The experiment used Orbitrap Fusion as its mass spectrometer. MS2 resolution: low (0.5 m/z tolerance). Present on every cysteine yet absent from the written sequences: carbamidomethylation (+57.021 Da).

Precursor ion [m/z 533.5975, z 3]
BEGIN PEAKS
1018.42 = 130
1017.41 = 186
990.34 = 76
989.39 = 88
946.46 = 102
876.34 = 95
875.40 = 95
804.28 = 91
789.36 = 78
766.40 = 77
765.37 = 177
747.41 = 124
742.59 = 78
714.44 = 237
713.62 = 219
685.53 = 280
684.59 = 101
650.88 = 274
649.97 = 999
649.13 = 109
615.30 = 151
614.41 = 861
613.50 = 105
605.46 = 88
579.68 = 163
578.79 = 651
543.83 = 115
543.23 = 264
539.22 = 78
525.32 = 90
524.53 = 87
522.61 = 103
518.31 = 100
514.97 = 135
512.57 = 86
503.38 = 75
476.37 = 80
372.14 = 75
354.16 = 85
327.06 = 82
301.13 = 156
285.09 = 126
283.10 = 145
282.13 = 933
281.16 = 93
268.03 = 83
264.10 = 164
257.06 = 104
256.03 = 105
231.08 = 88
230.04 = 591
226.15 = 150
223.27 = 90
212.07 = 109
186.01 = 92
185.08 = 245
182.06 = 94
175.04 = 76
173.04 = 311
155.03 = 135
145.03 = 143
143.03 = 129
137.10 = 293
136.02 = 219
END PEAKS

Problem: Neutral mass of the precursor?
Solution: 1597.771 Da, obtained as 3 × (m/z − 1.00728).

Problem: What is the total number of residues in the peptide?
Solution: The peptide is 16 residues long.

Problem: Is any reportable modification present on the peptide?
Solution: Reportable modification: yes; a heavy SILAC label on R10 and a heavy SILAC label on R16.

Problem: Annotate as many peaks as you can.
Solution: y1 185.08, y2 282.13, y4 539.22, y6 765.37, y8++ 514.97, y9++ 543.23, y10++ 578.79, y11++ 614.41, y12++ 649.97, y13++ 685.53, y14+++ 476.37, y15++ 742.59, b2 173.04, b3 230.04, b4 301.13, b5 372.14, b2-H2O 155.03, b3-H2O 212.07, b5-H2O 354.16, a2 145.03, y6 isotope 766.40

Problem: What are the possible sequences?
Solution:
1. DGGAAAAGPR(+10.01)PEQEPR(+10.01) (0.99)

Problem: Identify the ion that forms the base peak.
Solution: Assignment for m/z 649.97: y12++, i.e. the last 12 residues (AAAGPRPEQEPR), charge 2+.